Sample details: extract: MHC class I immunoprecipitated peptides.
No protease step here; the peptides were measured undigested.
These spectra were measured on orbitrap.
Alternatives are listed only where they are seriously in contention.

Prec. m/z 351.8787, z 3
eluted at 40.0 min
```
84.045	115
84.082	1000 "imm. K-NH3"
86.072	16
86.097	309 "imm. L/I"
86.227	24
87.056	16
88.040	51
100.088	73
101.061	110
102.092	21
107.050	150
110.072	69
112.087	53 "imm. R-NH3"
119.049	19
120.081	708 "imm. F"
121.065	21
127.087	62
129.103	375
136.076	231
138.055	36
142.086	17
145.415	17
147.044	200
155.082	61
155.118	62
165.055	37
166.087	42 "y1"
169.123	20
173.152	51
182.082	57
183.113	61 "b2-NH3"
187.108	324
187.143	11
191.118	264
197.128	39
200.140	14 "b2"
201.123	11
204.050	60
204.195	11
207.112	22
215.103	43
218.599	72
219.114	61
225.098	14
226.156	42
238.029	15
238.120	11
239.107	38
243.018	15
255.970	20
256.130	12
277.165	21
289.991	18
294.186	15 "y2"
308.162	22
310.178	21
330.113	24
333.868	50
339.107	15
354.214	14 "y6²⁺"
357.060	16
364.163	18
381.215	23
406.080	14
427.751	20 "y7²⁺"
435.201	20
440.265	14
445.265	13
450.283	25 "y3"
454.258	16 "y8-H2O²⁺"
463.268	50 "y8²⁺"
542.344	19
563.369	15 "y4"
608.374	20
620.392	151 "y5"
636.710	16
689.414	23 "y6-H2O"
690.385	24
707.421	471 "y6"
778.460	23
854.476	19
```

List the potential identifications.
KAFSGIRKF
Assignment confidence: high

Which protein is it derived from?
Armadillo repeat-containing protein 12 (ARMC12, Q5T9G4), residues 135 to 143.